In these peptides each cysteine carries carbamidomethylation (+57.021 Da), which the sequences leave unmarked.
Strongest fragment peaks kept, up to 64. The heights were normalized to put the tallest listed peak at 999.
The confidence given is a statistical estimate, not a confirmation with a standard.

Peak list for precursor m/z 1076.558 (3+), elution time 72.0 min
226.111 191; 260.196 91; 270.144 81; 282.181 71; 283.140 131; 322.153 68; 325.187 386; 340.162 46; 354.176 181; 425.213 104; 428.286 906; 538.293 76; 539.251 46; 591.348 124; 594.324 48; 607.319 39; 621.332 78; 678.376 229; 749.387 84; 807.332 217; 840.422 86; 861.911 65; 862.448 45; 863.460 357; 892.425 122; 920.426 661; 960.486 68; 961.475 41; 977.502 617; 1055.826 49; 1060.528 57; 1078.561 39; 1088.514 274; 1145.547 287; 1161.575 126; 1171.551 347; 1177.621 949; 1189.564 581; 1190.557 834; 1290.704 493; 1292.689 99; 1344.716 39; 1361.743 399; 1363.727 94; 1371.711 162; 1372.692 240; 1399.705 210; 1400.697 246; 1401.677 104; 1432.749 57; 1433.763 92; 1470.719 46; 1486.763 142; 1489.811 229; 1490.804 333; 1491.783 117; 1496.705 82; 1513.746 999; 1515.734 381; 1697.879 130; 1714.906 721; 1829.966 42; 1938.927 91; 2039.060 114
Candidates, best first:
- WYADRDLPATPINPQGAALTVNGQSYPAIK 99%
Formula: C146H223N39O44
Cleavages seen: 16 of 29
From protein: CoA-binding domain-containing protein (SMACR_04741, A0A8S9A8U0)
Location: 90-119
Observed mass: 3226.652 Da
Fragment assignments:
226.111 191 (n/a); 260.196 91 (y2); 270.144 81 (internal PAT); 282.181 71 (internal LPA); 283.140 131 (internal PQG); 322.153 68 (a2); 325.187 386 (internal PIN); 340.162 46 (internal NPQ); 354.176 181 (internal PQGA); 425.213 104 (internal PQGAA); 428.286 906 (y4); 538.293 76 (n/a); 539.251 46 (n/a); 591.348 124 (y5); 594.324 48 (internal PATPIN); 607.319 39 (internal PINPQG); 621.332 78 (n/a); 678.376 229 (y6); 749.387 84 (n/a); 807.332 217 (b6); 840.422 86 (n/a); 861.911 65 (n/a); 862.448 45 (n/a); 863.460 357 (y8); 892.425 122 (a7); 920.426 661 (b7); 960.486 68 (y9-NH3); 961.475 41 (n/a); 977.502 617 (y9); 1055.826 49 (n/a); 1060.528 57 (n/a); 1078.561 39 (n/a); 1088.514 274 (b9); 1145.547 287 (n/a); 1161.575 126 (a10); 1171.551 347 (b10-H2O); 1177.621 949 (y11); 1189.564 581 (b10); 1190.557 834 (b10 iso1); 1290.704 493 (y12); 1292.689 99 (n/a); 1344.716 39 (y13-NH3); 1361.743 399 (y13); 1363.727 94 (n/a); 1371.711 162 (a12); 1372.692 240 (n/a); 1399.705 210 (b12); 1400.697 246 (b26++); 1401.677 104 (n/a); 1432.749 57 (n/a); 1433.763 92 (n/a); 1470.719 46 (n/a); 1486.763 142 (n/a); 1489.811 229 (y15); 1490.804 333 (y15 iso1); 1491.783 117 (n/a); 1496.705 82 (b13-NH3); 1513.746 999 (b13); 1515.734 381 (n/a); 1697.879 130 (y17-NH3); 1714.906 721 (y17); 1829.966 42 (n/a); 1938.927 91 (n/a); 2039.060 114 (y20)

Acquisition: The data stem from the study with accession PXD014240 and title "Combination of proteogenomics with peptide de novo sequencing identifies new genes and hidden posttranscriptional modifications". The sample was sourced from Sordaria macrospora. Recorded for this sample: strain: R19027 (wild type); genotype: wild type; genome: PRJNA391581; material: mycelium; time: 7 days; medium: BMM liquid medium; method: trypsin digestion, pH 8. The proteins underwent trypsin digestion.